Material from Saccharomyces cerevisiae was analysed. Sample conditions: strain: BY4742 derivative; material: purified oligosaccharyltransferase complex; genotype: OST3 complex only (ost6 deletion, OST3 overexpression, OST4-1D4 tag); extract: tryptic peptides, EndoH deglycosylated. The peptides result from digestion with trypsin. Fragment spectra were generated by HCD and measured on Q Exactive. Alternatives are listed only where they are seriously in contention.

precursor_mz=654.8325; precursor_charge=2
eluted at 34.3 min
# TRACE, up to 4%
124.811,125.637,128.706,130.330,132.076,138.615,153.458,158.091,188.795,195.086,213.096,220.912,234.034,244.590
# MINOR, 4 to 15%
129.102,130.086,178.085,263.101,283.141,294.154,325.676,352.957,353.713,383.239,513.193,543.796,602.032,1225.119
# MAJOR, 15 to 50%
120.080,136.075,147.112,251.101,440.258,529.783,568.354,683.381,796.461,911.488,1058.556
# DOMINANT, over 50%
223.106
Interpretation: SYFDLN(deam)KGHVK (99%)
Modified residues: deamidation on N6; Calculated monoisotopic mass: 1307.6510 Da; Bonds covered: 8 of 10; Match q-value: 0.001; Source protein: Dolichyl-diphosphooligosaccharide--protein glycosyltransferase subunit 1 (OST1, P41543); Location: 408-418; Neutral mass: 1307.650 Da; Order not fixed by the main ion series: S1-Y2, H9-V10
Fragment assignments: 147.112 = y(1)+, 383.239 = y(3)+, 440.258 = y(4)+, 568.354 = y(5)+, 683.381 = y(6)+, 796.461 = y(7)+, 911.488 = y(8)+, 1058.556 = y(9)+, 529.783 = y(9)++, 251.101 = b(2)+, 513.193 = b(4)+, 129.102 = y(1)-H2O+, 130.086 = y(1)-NH3+, 223.106 = a(2)+, 195.086 = int(GH), 263.101 = int(FD), 294.154 = int(GHV), 120.080 = immonium F, 136.075 = immonium Y